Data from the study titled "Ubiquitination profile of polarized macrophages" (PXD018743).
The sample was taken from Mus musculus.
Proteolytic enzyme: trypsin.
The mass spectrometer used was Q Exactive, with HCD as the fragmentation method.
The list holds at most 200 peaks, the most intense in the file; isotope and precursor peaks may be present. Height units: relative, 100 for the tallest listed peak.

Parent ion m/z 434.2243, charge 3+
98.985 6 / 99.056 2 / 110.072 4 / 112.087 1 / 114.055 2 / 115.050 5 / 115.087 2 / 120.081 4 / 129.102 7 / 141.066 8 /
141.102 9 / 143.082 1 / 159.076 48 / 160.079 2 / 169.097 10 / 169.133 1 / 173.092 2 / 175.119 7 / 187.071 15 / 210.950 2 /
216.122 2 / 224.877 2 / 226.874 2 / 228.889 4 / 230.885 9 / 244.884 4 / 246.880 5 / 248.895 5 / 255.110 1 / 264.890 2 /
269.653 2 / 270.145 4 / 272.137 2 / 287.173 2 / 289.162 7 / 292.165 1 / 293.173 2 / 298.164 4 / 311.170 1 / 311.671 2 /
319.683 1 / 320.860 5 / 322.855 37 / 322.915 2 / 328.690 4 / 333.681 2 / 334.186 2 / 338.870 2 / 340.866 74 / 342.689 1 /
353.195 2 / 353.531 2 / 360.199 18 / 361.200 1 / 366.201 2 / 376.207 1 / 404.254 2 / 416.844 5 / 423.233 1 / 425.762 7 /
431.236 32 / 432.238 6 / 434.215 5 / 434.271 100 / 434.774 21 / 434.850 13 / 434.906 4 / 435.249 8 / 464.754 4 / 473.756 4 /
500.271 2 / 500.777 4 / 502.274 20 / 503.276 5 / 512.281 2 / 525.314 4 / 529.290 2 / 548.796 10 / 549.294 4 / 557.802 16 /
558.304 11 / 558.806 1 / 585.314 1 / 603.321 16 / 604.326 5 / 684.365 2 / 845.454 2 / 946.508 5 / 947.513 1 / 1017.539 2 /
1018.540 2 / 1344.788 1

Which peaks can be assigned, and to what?
y1 at 175.12 | y2 at 289.16 | y3 at 360.20 | y4 at 431.24 | y4 2+ at 216.12 | y5 at 502.27 | y6 at 603.32 | y7 at 845.45 | y7 2+ at 423.23 | y8 at 946.51 | y8 2+ at 473.76 | y9 at 1017.54 | y10 2+ at 557.80 | b2 at 187.07 | y2-NH3 at 272.14 | y6-H2O at 585.31 | y8-H2O 2+ at 464.75 | y9-H2O 2+ at 500.27 | y10-H2O 2+ at 548.80 | a2 at 159.08 | internal AA-CO at 115.09 | internal AP-CO at 141.10 | internal AA at 143.08 | internal AP at 169.10 | internal AT at 173.09 | internal PAT at 270.15 | internal PATK(gg) at 512.28 | internal PATK(gg)TA at 684.37 | Imm-R-NH3 at 112.09 | a2 isotope at 160.08 | y3 isotope at 361.20 | y4 isotope at 432.24 | y5 isotope at 503.28 | y10-H2O 2+ isotope at 549.29 | y10 2+ isotope at 558.30 | y10 2+ 2nd isotope at 558.81 | y6 isotope at 604.33 | y8 isotope at 947.51 | y9 isotope at 1018.54

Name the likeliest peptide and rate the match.
* DAPATK(gg)TAAANR: 99%

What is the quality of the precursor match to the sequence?
Computed m/z 434.2250, giving -1.6 ppm error.

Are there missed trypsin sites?
None.

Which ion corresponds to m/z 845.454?
The signal at m/z 845.454 corresponds to y7, namely the last 7 residues (KTAAANR), charge 1+.

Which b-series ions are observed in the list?
b2.